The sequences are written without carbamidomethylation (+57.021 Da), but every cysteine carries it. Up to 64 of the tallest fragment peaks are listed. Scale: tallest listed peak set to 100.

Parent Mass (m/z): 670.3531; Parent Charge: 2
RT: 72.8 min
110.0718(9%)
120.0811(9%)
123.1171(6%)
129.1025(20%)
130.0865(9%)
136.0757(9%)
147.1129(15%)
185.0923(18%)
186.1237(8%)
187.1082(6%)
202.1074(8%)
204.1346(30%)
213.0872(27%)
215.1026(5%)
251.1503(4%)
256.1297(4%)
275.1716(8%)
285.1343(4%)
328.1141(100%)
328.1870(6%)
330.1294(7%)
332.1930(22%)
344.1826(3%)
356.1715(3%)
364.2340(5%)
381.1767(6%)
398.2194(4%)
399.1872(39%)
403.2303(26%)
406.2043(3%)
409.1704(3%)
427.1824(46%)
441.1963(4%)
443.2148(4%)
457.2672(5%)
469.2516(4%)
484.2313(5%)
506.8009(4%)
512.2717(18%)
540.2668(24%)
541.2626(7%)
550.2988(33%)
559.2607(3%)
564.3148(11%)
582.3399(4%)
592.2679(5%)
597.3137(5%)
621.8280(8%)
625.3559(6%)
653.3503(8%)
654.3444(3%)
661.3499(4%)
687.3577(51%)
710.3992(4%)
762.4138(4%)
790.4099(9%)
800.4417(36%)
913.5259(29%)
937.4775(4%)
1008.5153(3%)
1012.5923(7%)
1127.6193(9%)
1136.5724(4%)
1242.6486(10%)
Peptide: PDDVLLHFAGAGK (confidence 99%)
Formula: C61H94N16O18
Theoretical neutral mass: 1338.6932 Da
Cleavages seen: 12 of 12
Annotated peaks: imm H (110.0718); imm F (120.0811); y1-H2O (129.1025); y1-NH3 (130.0865); y1 (147.1129); a2 (185.0923); y2-H2O (186.1237); y2-NH3 (187.1082); y2 (204.1346); b2 (213.0872); DV internal (215.1026); LH internal (251.1503); y3 (275.1716); HF internal (285.1343); b3 (328.1141); DVL internal (328.1870); DDV internal (330.1294); y4 (332.1930); y7^2+ (344.1826); HFA internal (356.1715); LLH internal (364.2340); LHF internal (398.2194); a4 (399.1872); y5 (403.2303); b4-H2O (409.1704); b4 (427.1824); DDVL internal (443.2148); y9^2+ (457.2672); y10^2+ (506.8009); a5 (512.2717); b5 (540.2668); y6 (550.2988); y11^2+ (564.3148); y12^2+ (621.8280); a6 (625.3559); b6 (653.3503); parent-H2O^2+ (661.3499); y7 (687.3577); a7 (762.4138); b7 (790.4099); y8 (800.4417); y9 (913.5259); b8 (937.4775); b9 (1008.5153); y10 (1012.5923); y11 (1127.6193); b11 (1136.5724); y12 (1242.6486)

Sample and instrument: Enzyme: trypsin. Spectra were acquired by HCD fragmentation; the instrument was Q Exactive HF-X.